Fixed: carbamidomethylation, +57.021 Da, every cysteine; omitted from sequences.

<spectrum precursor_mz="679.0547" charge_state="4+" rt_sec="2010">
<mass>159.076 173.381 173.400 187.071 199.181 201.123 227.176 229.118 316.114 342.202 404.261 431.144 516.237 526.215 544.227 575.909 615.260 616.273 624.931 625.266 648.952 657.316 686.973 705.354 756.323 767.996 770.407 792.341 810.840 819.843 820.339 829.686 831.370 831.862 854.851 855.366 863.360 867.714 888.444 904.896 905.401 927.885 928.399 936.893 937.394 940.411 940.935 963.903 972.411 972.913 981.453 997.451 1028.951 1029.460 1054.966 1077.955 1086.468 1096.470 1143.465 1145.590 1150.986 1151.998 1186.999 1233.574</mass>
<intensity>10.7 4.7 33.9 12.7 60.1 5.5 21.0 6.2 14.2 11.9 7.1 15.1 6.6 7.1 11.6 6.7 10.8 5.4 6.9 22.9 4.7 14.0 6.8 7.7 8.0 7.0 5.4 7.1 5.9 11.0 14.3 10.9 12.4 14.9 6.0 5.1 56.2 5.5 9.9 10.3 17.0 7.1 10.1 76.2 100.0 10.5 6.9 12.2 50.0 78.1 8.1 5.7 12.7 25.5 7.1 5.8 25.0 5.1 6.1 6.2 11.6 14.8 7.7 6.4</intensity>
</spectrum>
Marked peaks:
159.076 → int(DA-CO)
187.071 → int(DA)
199.181 → a2
201.123 → int(LD-CO)
227.176 → b2
229.118 → int(LD)
316.114 → int(DAE)
342.202 → b3
404.261 → y3
431.144 → int(DAED)
575.909 → y14(3+)
624.931 → y15(3+)
657.316 → b6
705.354 → y6
770.407 → b7
810.840 → y13-H2O(2+)
819.843 → y13(2+)
820.339 → y13(2+) 13C
829.686 → y21(3+)
854.851 → y14-NH3(2+)
863.360 → y14(2+)
904.896 → y15-CH4SO(2+)
905.401 → y15-CH4SO(2+) 13C
927.885 → y15-H2O(2+)
936.893 → y15(2+)
937.394 → y15(2+) 13C
940.411 → b16(2+)
963.903 → y16-NH3(2+)
972.411 → y16(2+)
972.913 → y16(2+) 13C
1028.951 → y17(2+)
1029.460 → y17(2+) 13C
1077.955 → y18-NH3(2+)
1086.468 → y18(2+)
1150.986 → y19(2+)
Proposed peptide: LLDAEDLAFSEM(ox)EHDFEEGDRTK
How sure: 99%
Modified residues: oxidation on M12
Molecular formula: C115H173N29O45S
Theoretical neutral mass: 2712.1861 Da
Intensity explained: 74%
Bond coverage: 12 of 22
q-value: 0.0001
Source protein: Uncharacterized protein (FEAC_18820, A0A0D8FSZ4)
Residues: 17-39
Organism: Ferrimicrobium acidiphilum

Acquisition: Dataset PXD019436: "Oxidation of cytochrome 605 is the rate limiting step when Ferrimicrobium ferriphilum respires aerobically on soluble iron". Organism(s): Ferrimicrobium acidiphilum DSM 19497. Sample conditions: run type: fraction series; strain: DSM 19497; material: cells; fraction: basic reverse phase fraction 06. The proteins were cleaved with trypsin. The peptide ions were fragmented by HCD; the mass spectrometer was Orbitrap Fusion.